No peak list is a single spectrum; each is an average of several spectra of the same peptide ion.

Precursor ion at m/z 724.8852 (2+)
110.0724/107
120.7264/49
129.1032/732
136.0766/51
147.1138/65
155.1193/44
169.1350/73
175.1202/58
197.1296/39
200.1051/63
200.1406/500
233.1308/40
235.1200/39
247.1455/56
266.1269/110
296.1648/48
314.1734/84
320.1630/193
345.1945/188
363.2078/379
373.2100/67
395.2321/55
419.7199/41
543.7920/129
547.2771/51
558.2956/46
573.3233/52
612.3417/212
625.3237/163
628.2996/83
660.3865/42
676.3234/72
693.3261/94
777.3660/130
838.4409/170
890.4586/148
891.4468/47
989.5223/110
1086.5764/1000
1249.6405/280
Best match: AKYPVLTESSPEK, 99%
Modifications: none; Elemental formula: C65H105N15O22; Monoisotopic mass: 1447.7559 Da; Explained intensity: 70%; Species: Escherichia coli; Residues whose order the peaks leave open: A1-K2, P4-V5, P11-E12
Fragment ions:
| m/z | ion |
|---|---|
| 129.1032 | y1-H2O |
| 136.0766 | imm. Y |
| 147.1138 | y1 |
| 169.1350 | int PV-CO |
| 197.1296 | int PV |
| 200.1406 | b2 |
| 345.1945 | b3-H2O |
| 363.2078 | b3 |
| 373.2100 | y3 |
| 543.7920 | y10^2+ |
| 547.2771 | y5 |
| 625.3237 | y11^2+ |
| 676.3234 | y6 |
| 777.3660 | y7 |
| 890.4586 | y8 |
| 891.4468 | y8 M+1 |
| 1086.5764 | y10 |
| 1249.6405 | y11 |

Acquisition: Source organism: Escherichia coli. These are HCD spectra.